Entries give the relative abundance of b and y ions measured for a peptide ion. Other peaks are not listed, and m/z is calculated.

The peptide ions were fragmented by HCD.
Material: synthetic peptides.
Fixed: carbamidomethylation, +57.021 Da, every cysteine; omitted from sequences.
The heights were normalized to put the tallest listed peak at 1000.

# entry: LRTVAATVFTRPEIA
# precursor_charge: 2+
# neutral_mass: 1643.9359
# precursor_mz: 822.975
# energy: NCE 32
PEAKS
m/z:270.192, height:212, assignment:b2; m/z:429.234, height:236, assignment:y4; m/z:608.862, height:1000, assignment:b11^2+;
m/z:721.909, height:582, assignment:b13^2+; m/z:778.451, height:483, assignment:b14^2+; m/z:812.499, height:211, assignment:b8;
m/z:833.452, height:291, assignment:y7; m/z:932.520, height:248, assignment:y8; m/z:959.567, height:214, assignment:b9;
m/z:1033.568, height:363, assignment:y9; m/z:1104.605, height:242, assignment:y10; m/z:1175.642, height:452, assignment:y11;
m/z:1274.710, height:280, assignment:y12; m/z:1375.758, height:490, assignment:y13
$$$$

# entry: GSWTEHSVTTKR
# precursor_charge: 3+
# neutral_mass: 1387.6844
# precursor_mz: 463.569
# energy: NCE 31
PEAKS
m/z:145.061, height:154, assignment:b2; m/z:175.119, height:236, assignment:y1; m/z:253.158, height:38, assignment:y4^2+;
m/z:303.214, height:20, assignment:y2; m/z:404.262, height:50, assignment:y3; m/z:414.738, height:369, assignment:y7^2+;
m/z:479.259, height:186, assignment:y8^2+; m/z:505.309, height:232, assignment:y4; m/z:529.783, height:1000, assignment:y9^2+;
m/z:604.378, height:81, assignment:y5; m/z:622.823, height:667, assignment:y10^2+; m/z:691.410, height:218, assignment:y6;
m/z:828.469, height:88, assignment:y7
$$$$

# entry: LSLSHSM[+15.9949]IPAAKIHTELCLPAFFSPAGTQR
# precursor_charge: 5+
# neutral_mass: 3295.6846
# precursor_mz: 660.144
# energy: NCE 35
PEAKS
m/z:175.119, height:178, assignment:y1; m/z:201.123, height:168, assignment:b2; m/z:303.178, height:23, assignment:y2;
m/z:314.207, height:19, assignment:b3; m/z:315.172, height:615, assignment:y6^2+; m/z:358.688, height:112, assignment:y7^2+;
m/z:386.687, height:40, assignment:b7^2+; m/z:404.225, height:34, assignment:y3; m/z:443.229, height:55, assignment:b8^2+;
m/z:461.247, height:333, assignment:y4; m/z:491.755, height:28, assignment:b9^2+; m/z:527.273, height:30, assignment:b10^2+;
m/z:532.284, height:391, assignment:y5; m/z:538.298, height:51, assignment:b5; m/z:578.307, height:44, assignment:b16^3+;
m/z:616.001, height:110, assignment:b17^3+; m/z:625.330, height:48, assignment:b6; m/z:629.337, height:1000, assignment:y6;
m/z:646.343, height:19, assignment:y12^2+; m/z:669.345, height:162, assignment:b18^3+; m/z:682.347, height:21, assignment:y18^3+;
m/z:707.039, height:68, assignment:b19^3+; m/z:716.369, height:373, assignment:y7; m/z:739.390, height:49, assignment:b20^3+;
m/z:772.366, height:122, assignment:b7; m/z:802.435, height:48, assignment:b15^2+; m/z:863.437, height:168, assignment:y8;
m/z:866.956, height:59, assignment:b16^2+; m/z:885.450, height:143, assignment:b8; m/z:923.498, height:60, assignment:b17^2+;
m/z:1003.514, height:107, assignment:b18^2+; m/z:1010.505, height:49, assignment:y9; m/z:1060.056, height:184, assignment:b19^2+;
m/z:1124.577, height:37, assignment:b11; m/z:1144.100, height:61, assignment:b21^2+
$$$$

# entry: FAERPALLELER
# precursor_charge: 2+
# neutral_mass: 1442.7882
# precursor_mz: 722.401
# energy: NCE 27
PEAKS
m/z:175.119, height:951, assignment:y1; m/z:219.113, height:149, assignment:b2; m/z:304.162, height:23, assignment:y2;
m/z:348.155, height:62, assignment:b3; m/z:417.246, height:483, assignment:y3; m/z:449.761, height:46, assignment:b8^2+;
m/z:470.777, height:59, assignment:y8^2+; m/z:504.257, height:576, assignment:b4; m/z:514.282, height:104, assignment:b9^2+;
m/z:546.288, height:66, assignment:y4; m/z:548.827, height:798, assignment:y9^2+; m/z:570.824, height:46, assignment:b10^2+;
m/z:613.349, height:46, assignment:y10^2+; m/z:648.867, height:45, assignment:y11^2+; m/z:659.372, height:94, assignment:y5;
m/z:772.456, height:47, assignment:y6; m/z:785.430, height:102, assignment:b7; m/z:843.493, height:43, assignment:y7;
m/z:898.515, height:146, assignment:b8; m/z:940.546, height:1000, assignment:y8; m/z:1027.557, height:538, assignment:b9;
m/z:1140.641, height:127, assignment:b10; m/z:1269.684, height:548, assignment:b11
$$$$

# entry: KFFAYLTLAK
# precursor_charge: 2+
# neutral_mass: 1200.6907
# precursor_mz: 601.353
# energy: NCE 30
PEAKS
m/z:147.113, height:545, assignment:y1; m/z:218.150, height:348, assignment:y2; m/z:276.171, height:330, assignment:b2;
m/z:331.234, height:133, assignment:y3; m/z:432.282, height:236, assignment:y4; m/z:494.276, height:152, assignment:b4;
m/z:708.429, height:247, assignment:y6; m/z:779.466, height:402, assignment:y7; m/z:871.471, height:162, assignment:b7;
m/z:926.535, height:1000, assignment:y8; m/z:1055.592, height:153, assignment:b9; m/z:1073.603, height:855, assignment:y9
$$$$

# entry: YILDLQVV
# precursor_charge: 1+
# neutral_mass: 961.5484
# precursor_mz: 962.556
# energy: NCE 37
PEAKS
m/z:118.086, height:82, assignment:y1; m/z:277.155, height:1000, assignment:b2; m/z:345.213, height:135, assignment:y3;
m/z:390.239, height:86, assignment:b3; m/z:458.297, height:43, assignment:y4; m/z:505.266, height:472, assignment:b4;
m/z:573.324, height:41, assignment:y5
$$$$

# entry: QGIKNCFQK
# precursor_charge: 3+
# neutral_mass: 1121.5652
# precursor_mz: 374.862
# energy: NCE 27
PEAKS
m/z:147.113, height:811, assignment:y1; m/z:186.087, height:45, assignment:b2; m/z:211.624, height:46, assignment:y3^2+;
m/z:271.158, height:34, assignment:b5^2+; m/z:275.171, height:388, assignment:y2; m/z:291.639, height:163, assignment:y4^2+;
m/z:299.171, height:42, assignment:b3; m/z:351.174, height:46, assignment:b6^2+; m/z:412.708, height:1000, assignment:y6^2+;
m/z:422.240, height:688, assignment:y3; m/z:427.266, height:47, assignment:b4; m/z:469.250, height:209, assignment:y7^2+;
m/z:488.737, height:282, assignment:b8^2+; m/z:497.761, height:427, assignment:y8^2+; m/z:541.309, height:374, assignment:b5;
m/z:582.270, height:550, assignment:y4; m/z:696.313, height:582, assignment:y5; m/z:701.340, height:14, assignment:b6;
m/z:824.408, height:220, assignment:y6; m/z:848.408, height:72, assignment:b7
$$$$

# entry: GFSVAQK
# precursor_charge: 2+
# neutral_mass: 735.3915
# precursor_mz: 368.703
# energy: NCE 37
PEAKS
m/z:147.113, height:672, assignment:y1; m/z:205.097, height:362, assignment:b2; m/z:275.171, height:520, assignment:y2;
m/z:292.129, height:39, assignment:b3; m/z:346.208, height:1000, assignment:y3; m/z:445.277, height:205, assignment:y4;
m/z:532.309, height:469, assignment:y5
$$$$

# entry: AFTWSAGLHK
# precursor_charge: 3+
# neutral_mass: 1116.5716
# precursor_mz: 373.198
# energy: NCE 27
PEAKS
m/z:147.113, height:182, assignment:y1; m/z:219.113, height:204, assignment:b2; m/z:284.172, height:210, assignment:y2;
m/z:399.716, height:69, assignment:y7^2+; m/z:450.240, height:133, assignment:y8^2+; m/z:454.277, height:218, assignment:y4;
m/z:525.314, height:154, assignment:y5; m/z:612.346, height:1000, assignment:y6; m/z:798.426, height:267, assignment:y7
$$$$

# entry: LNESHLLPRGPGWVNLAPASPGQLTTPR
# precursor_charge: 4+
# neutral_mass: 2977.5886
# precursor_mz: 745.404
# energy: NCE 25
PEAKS
m/z:228.134, height:39, assignment:b2; m/z:272.172, height:48, assignment:y2; m/z:373.219, height:49, assignment:y3;
m/z:404.222, height:14, assignment:b7^2+; m/z:435.246, height:391, assignment:y8^2+; m/z:474.267, height:158, assignment:y4;
m/z:478.762, height:110, assignment:y9^2+; m/z:557.630, height:97, assignment:b15^3+; m/z:562.807, height:432, assignment:y11^2+;
m/z:581.268, height:36, assignment:b5; m/z:587.351, height:110, assignment:y5; m/z:595.325, height:53, assignment:b16^3+;
m/z:598.325, height:17, assignment:y12^2+; m/z:619.004, height:23, assignment:b17^3+; m/z:636.346, height:17, assignment:b12^2+;
m/z:651.355, height:19, assignment:b18^3+; m/z:694.352, height:74, assignment:b6; m/z:715.410, height:78, assignment:y6;
m/z:729.386, height:145, assignment:b13^2+; m/z:755.403, height:17, assignment:b22^3+; m/z:772.431, height:134, assignment:y7;
m/z:778.920, height:138, assignment:b14^2+; m/z:807.436, height:125, assignment:b7; m/z:835.942, height:685, assignment:b15^2+;
m/z:869.484, height:548, assignment:y8; m/z:892.484, height:426, assignment:b16^2+; m/z:928.002, height:1000, assignment:b17^2+;
m/z:956.516, height:138, assignment:y9; m/z:1012.047, height:68, assignment:b19^2+; m/z:1027.553, height:74, assignment:y10;
m/z:1055.563, height:128, assignment:b20^2+; m/z:1124.606, height:516, assignment:y11; m/z:1196.630, height:16, assignment:b23^2+
$$$$

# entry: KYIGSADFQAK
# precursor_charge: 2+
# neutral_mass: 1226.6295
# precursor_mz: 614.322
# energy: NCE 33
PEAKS
m/z:147.113, height:390, assignment:y1; m/z:218.150, height:206, assignment:y2; m/z:292.166, height:202, assignment:b2;
m/z:346.208, height:78, assignment:y3; m/z:405.250, height:299, assignment:b3; m/z:493.277, height:332, assignment:y4;
m/z:541.269, height:67, assignment:b10^2+; m/z:608.304, height:168, assignment:y5; m/z:679.341, height:102, assignment:y6;
m/z:735.367, height:159, assignment:b7; m/z:766.373, height:147, assignment:y7; m/z:823.394, height:1000, assignment:y8;
m/z:936.479, height:917, assignment:y9; m/z:1010.494, height:91, assignment:b9; m/z:1099.542, height:436, assignment:y10
$$$$

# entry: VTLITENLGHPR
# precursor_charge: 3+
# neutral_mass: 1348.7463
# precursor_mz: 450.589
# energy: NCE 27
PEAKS
m/z:175.119, height:141, assignment:y1; m/z:201.123, height:706, assignment:b2; m/z:272.172, height:592, assignment:y2;
m/z:314.207, height:55, assignment:b3; m/z:347.193, height:51, assignment:y6^2+; m/z:409.231, height:183, assignment:y3;
m/z:411.714, height:127, assignment:y7^2+; m/z:462.238, height:1000, assignment:y8^2+; m/z:466.252, height:579, assignment:y4;
m/z:518.780, height:767, assignment:y9^2+; m/z:575.322, height:680, assignment:y10^2+; m/z:579.336, height:186, assignment:y5;
m/z:625.846, height:420, assignment:y11^2+; m/z:693.379, height:431, assignment:y6; m/z:822.422, height:326, assignment:y7;
m/z:923.469, height:951, assignment:y8; m/z:1036.553, height:185, assignment:y9
$$$$

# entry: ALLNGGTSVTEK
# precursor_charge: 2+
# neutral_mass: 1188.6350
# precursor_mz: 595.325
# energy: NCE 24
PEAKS
m/z:147.113, height:727, assignment:y1; m/z:185.128, height:788, assignment:b2; m/z:276.155, height:302, assignment:y2;
m/z:298.213, height:253, assignment:b3; m/z:377.203, height:248, assignment:y3; m/z:503.264, height:732, assignment:y10^2+;
m/z:559.806, height:94, assignment:y11^2+; m/z:563.304, height:503, assignment:y5; m/z:664.351, height:83, assignment:y6;
m/z:721.373, height:249, assignment:y7; m/z:778.394, height:747, assignment:y8; m/z:892.437, height:1000, assignment:y9;
m/z:1005.521, height:369, assignment:y10
$$$$